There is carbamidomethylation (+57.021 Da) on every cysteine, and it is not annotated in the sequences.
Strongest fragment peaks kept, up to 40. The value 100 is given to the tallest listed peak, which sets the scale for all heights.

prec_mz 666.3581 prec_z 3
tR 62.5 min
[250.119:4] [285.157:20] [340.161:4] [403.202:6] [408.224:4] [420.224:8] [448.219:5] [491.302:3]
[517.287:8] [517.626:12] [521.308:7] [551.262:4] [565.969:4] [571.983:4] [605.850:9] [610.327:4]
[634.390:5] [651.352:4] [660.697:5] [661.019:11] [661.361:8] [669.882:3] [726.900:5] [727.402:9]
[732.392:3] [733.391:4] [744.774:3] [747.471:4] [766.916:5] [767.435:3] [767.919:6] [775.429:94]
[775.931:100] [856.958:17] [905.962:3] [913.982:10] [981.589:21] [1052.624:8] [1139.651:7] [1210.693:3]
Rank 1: GINYPNQASAPHLILGGFK [firm]
Modifications: none | Chemical formula: C92H141N25O25 | Precursor error: -0.3 ppm | Matched intensity: 78% | Cleavages seen: 13 of 18 | Neutral mass: 1996.052 Da | Specificity: one end was not made by the enzyme
Interpreted peaks: 285.16 b3 | 340.16 PNQ internal | 408.22 y4 | 420.22 a4 | 448.22 b4 | 491.30 y9^2+ | 521.31 y5 | 605.85 y12^2+ | 634.39 y6 | 661.36 y13-NH3^2+ | 669.88 y13^2+ | 726.90 y14^2+ | 747.47 y7 | 766.92 y15-NH3^2+ | 775.43 y15^2+ | 775.93 y15^2+ iso1 | 856.96 y16^2+ | 913.98 y17^2+ | 981.59 y9 | 1052.62 y10 | 1139.65 y11 | 1210.69 y12

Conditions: The sample analysed here came from Adineta vaga. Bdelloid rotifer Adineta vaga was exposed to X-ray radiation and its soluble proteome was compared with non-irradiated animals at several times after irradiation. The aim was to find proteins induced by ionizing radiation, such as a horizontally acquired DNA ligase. Recorded for this sample: material: whole animal soluble protein extract. Enzyme used for proteolysis: trypsin. Spectra from timsTOF Pro.